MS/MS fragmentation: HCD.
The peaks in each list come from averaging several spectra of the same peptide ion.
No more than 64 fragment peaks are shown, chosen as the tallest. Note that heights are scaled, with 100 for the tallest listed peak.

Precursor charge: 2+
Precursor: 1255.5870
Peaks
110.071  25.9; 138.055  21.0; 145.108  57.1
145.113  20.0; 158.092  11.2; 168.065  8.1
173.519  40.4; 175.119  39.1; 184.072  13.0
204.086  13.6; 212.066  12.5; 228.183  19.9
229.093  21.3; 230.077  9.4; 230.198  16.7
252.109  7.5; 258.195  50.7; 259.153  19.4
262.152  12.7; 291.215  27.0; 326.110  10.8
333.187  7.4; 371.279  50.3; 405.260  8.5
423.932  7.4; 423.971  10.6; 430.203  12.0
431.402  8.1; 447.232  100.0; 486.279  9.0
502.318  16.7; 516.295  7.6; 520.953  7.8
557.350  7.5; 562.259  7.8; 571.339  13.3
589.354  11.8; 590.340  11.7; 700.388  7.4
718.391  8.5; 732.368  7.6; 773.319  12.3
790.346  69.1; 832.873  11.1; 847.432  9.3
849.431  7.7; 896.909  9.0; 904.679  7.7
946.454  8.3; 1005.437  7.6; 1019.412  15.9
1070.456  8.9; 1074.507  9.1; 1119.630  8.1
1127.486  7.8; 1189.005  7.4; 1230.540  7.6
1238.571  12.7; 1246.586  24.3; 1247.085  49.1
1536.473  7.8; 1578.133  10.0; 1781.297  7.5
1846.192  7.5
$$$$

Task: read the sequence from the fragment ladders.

The 2+ precursor ion, m/z 1255.5870, has neutral mass 2509.159 Da.

We read the y series from the C-terminus, starting from water plus a proton (19.018):
y1 175.119: +156.101 = R
y2 262.152: +87.033 = S
y3 333.187: +71.035 = A
y4 447.232: +114.045 = N
y5 562.259: +115.027 = D
y7 790.346: +228.087 = a gap that could be M + P, or N + N
y9 1019.412: +229.066 = a gap that could be D + N
Last y -> MH+ (whole peptide): 1490.75 = an unread stretch

Reading the b ions from the N-terminus, with a proton (1.007) as the start:
b1 258.195: +257.188 = L/I with the terminal +144.10
b2 371.279: +113.084 = L/I
b3 502.318: +131.039 = M
b4 589.354: +87.036 = S
b5 718.391: +129.037 = E
b6 847.432: +129.041 = E
b7 1119.630: +272.198 = K(+144.10)

From b 1119.630, y 1019.412 and the neutral mass: 372.13 = an unread stretch

That gives (+144.10)-LLMSEEK(+144.10)(372.13 Da)(229.066 Da)(228.087 Da)DNASR; these steps do not settle the rest. Leu and Ile weigh the same, so both are written L.

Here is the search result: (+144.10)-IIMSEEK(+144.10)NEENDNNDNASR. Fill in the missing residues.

372.13 = NEE (calculated 372.128)
229.066 = ND (calculated 229.070)
228.087 = NN (calculated 228.086)
Calculated mass 2509.159 Da; observed 2509.159 Da.

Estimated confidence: 99%
Assigned peaks:
* 145.108 = cleaved tag
* 158.092 = y1-NH3
* 175.119 = y1
* 229.093 = internal NN
* 230.077 = internal ND
* 230.198 = a1
* 258.195 = b1
* 262.152 = y2
* 333.187 = y3
* 371.279 = b2
* 430.203 = y4-NH3
* 447.232 = y4
* 502.318 = b3
* 516.295 = internal EK(+144.10)N
* 562.259 = y5
* 571.339 = b4-H2O
* 589.354 = b4
* 700.388 = b5-H2O
* 718.391 = b5
* 773.319 = y7-NH3
* 790.346 = y7
* 847.432 = b6
* 896.909 = y14++
* 1019.412 = y9
* 1070.456 = y17++
* 1119.630 = b7
* 1246.586 = precursor-H2O++
* 1247.085 = precursor-NH3++